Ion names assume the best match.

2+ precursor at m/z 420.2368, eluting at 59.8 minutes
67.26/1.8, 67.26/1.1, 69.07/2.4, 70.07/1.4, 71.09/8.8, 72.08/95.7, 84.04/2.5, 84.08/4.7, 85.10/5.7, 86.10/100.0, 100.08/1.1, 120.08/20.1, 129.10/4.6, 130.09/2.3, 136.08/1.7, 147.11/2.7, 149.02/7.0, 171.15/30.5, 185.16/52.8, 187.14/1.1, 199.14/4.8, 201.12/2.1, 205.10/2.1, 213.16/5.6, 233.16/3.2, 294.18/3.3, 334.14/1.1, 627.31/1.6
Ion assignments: y1 +K at 147.11, y2 +F at 294.18, y5 +FGE at 627.31, b2 +LV at 213.16, y1-H2O at 129.10, y1-NH3 at 130.09, a2 at 185.16, internal-FG at 205.10, internal-FGE at 334.14, immonium V at 72.08, immonium E-H2O at 84.04, immonium K-NH3 at 84.08, immonium L/I at 86.10, immonium F at 120.08
Peptide candidates: {"LVFGEFK": "80%"}
Neutral mass: 838.459 Da

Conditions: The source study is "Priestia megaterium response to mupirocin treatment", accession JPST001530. Source species: Priestia megaterium NBRC 15308 = ATCC 14581. Sample conditions: strain: NBRC 15308 (ATCC 14581). Protease: trypsin. Tandem mass spectra were obtained on Q Exactive.